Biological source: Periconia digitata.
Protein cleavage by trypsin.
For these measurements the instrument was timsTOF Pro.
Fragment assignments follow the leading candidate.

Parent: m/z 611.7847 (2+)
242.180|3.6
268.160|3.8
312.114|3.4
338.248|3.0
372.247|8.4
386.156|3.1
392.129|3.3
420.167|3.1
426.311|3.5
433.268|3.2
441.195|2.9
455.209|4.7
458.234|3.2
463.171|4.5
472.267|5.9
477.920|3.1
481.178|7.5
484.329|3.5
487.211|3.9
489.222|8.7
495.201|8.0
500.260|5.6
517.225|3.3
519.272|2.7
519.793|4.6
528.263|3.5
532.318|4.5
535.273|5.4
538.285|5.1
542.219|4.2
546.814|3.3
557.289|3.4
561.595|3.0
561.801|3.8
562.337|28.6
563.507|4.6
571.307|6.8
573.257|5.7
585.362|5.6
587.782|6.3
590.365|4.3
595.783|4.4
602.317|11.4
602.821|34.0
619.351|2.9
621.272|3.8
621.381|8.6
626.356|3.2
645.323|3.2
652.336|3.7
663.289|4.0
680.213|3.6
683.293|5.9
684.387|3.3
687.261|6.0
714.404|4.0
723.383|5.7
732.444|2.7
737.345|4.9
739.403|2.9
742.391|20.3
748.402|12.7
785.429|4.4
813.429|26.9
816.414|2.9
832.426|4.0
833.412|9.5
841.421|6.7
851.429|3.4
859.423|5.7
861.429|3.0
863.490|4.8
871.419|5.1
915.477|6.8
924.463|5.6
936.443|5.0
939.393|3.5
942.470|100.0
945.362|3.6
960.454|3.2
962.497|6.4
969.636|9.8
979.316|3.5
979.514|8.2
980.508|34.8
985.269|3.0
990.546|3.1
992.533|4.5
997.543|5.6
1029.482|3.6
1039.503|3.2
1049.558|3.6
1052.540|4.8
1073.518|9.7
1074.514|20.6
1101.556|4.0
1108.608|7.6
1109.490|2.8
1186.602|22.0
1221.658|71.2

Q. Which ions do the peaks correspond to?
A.
481.178 y4
1109.490 y9
742.391 b6
813.429 b7 +A
942.470 b8 +E
1073.518 b9 +M
392.129 y3-18
463.171 y4-18
924.463 b8-18
528.263 b9-18^2+
714.404 a6

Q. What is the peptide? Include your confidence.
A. LKEELEAEMM, probability 98%

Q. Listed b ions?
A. b6, b7, b8 and b9.

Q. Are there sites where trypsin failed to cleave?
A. The enzyme failed to cut after K2, giving a count of 1.